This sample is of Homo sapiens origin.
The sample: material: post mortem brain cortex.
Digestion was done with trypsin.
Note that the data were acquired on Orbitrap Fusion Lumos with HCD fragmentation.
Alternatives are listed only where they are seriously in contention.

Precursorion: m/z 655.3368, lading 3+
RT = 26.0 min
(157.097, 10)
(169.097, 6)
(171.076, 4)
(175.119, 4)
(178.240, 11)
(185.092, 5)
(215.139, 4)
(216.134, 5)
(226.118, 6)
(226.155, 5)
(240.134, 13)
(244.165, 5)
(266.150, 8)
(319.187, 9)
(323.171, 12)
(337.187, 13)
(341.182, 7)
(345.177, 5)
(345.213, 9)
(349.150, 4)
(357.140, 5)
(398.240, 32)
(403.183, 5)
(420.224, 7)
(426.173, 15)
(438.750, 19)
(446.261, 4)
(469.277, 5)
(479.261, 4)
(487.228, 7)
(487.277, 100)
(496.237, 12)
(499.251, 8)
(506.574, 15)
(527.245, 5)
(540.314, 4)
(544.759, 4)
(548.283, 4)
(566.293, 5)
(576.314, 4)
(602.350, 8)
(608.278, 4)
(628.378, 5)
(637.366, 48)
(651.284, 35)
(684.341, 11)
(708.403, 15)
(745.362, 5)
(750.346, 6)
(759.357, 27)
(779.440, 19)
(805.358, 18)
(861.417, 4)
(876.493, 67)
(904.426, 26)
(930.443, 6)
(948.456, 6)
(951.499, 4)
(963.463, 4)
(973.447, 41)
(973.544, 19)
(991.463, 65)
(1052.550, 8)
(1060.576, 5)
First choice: [Carbamyl]-GSTHPQPGVSPPAAPAAPGPK
Assignment confidence: leaning
Observed mass: 1962.989 Da
Matched peaks: 244.165 is y2, 398.240 is y4, 469.277 is y5, 540.314 is y6, 637.366 is y7, 319.187 is y7 2+, 708.403 is y8, 779.440 is y9, 876.493 is y10, 438.750 is y10 2+, 973.544 is y11, 487.277 is y11 2+, 1060.576 is y12, 426.173 is b4, 651.284 is b6, 805.358 is b8, 403.183 is b8 2+, 904.426 is b9, 991.463 is b10, 496.237 is b10 2+, 544.759 is b11 2+, 226.155 is y2-H2O, 973.447 is b10-H2O, 487.228 is b10-H2O 2+, 963.463 is a10, 157.097 is internal GV, 169.097 is internal PA, 185.092 is internal SP, 226.118 is internal PQ, 240.134 is internal PAA, 266.150 is internal PPA, 323.171 is internal PQP, 337.187 is internal PPAA, 341.182 is internal PGVS, 479.261 is internal PQPGV, 566.293 is internal PQPGVS